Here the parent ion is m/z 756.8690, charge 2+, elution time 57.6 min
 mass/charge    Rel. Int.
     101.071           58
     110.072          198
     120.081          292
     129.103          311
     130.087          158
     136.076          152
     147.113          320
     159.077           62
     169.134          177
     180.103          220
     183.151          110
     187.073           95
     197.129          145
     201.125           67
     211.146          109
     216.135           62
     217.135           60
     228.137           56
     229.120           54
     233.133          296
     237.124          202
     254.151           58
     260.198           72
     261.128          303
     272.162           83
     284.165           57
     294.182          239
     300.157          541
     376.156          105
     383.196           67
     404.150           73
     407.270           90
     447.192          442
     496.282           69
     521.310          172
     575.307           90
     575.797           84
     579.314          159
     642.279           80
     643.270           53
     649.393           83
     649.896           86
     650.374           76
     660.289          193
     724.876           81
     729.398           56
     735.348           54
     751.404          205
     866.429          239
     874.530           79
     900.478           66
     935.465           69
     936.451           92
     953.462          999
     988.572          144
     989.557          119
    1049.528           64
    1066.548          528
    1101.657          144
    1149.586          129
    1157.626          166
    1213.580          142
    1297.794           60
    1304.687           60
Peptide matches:
#1 ADIM(ox)ISDTENLFK, probability 99%
PTMs: oxidation on M4
Molecular formula: C65H105N15O24S
Theoretical neutral mass: 1511.7178 Da
Matched intensity: 61%
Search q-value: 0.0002
Species: Saccharomyces cerevisiae
Observed mass: 1511.723 Da
Residues the ladder does not order: A1-D2, T8-E9
Explained peaks:
| m/z | ion |
|---|---|
| 953.462 | y8 |
| 300.157 | b3 |
| 1066.548 | y9 |
| 447.192 | b4 |
| 147.113 | y1 |
| 129.103 | y1-H2O |
| 261.128 | internal IM(ox) |
| 233.133 | internal IM(ox)-CO |
| 120.081 | imm. F |
| 866.429 | y7 |
| 294.182 | y2 |
| 751.404 | y6 |
| 521.310 | y4 |
| 130.087 | y1-NH3 |
| 1213.580 | y10 |
| 1149.586 | y10-CH4SO |
| 376.156 | internal DIM(ox) |
| 187.073 | b2 |
| 407.270 | y3 |
| 272.162 | a3 |
| 496.282 | b5-CH4SO |
| 383.196 | b4-CH4SO |
| 201.125 | internal IS |
| 1049.528 | y9-NH3 |
| 159.077 | a2 |
| 228.137 | internal NL |
| 229.120 | internal DI |

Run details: The sample derives from Saccharomyces cerevisiae. Recorded for this sample: material: mitochondria; genotype: wild type; method: Orbitrap Exploris 480, DDA positive mode. Digestion enzyme: trypsin. Method used for fragmentation: HCD.